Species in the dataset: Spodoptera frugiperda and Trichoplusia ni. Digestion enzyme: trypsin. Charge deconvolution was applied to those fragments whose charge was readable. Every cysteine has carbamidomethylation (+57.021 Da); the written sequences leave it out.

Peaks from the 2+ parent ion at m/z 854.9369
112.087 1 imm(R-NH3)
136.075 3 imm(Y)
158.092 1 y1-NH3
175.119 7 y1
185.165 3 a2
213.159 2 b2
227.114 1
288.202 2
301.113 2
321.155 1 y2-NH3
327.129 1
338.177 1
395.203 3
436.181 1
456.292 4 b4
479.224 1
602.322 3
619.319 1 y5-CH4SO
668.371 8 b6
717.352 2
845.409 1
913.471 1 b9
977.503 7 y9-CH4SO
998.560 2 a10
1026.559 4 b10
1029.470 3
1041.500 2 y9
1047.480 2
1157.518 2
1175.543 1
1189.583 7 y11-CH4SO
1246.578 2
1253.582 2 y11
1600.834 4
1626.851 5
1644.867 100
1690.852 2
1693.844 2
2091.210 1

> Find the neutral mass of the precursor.
A neutral mass of 1707.859 Da follows from (m/z − 1.00728) × 2.

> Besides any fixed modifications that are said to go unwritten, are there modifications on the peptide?
Reportable modification: yes; oxidation on M13.

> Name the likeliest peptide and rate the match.
VLSRPDASSLPTM(ox)YR (confidence 0.99)